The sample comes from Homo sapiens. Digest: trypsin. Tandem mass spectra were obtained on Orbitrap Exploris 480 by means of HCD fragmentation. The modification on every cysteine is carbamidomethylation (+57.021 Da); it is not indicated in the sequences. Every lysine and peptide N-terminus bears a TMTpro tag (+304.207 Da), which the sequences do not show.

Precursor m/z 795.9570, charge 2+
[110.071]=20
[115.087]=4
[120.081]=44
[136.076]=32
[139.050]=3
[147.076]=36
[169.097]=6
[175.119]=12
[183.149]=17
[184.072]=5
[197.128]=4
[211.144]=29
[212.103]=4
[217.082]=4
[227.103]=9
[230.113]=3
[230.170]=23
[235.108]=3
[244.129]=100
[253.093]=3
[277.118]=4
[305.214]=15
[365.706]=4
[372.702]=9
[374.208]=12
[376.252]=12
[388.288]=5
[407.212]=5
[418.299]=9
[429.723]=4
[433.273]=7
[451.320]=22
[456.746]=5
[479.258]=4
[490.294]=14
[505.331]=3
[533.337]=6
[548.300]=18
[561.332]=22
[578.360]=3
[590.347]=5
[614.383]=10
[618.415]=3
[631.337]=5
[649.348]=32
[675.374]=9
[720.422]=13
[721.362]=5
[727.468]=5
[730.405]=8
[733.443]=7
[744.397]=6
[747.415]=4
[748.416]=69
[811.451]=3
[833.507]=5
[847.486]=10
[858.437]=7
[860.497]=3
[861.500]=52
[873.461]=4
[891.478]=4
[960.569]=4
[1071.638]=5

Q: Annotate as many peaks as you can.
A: 147.076 (y1 +Q), 244.129 (y2 +P), 376.252 (b1 +A), 433.273 (b2 +G), 548.300 (b3 +D), 649.348 (b4 +T), 748.416 (b5 +V), 861.500 (b6 +I), 1071.638 (b8 +PL), 227.103 (y2-NH3), 631.337 (b4-H2O), 720.422 (a5), 833.507 (a6), 183.149 (internal-IP-CO), 211.144 (internal-IP), 217.082 (internal-DT), 374.208 (internal-PLY), 136.076 (Y immonium), 305.214 (intact tag)

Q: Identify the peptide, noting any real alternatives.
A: AGDTVIPLYIPQ
Estimated confidence: very strong

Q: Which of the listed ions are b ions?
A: b1, b2, b3, b4, b5, b6 and b8.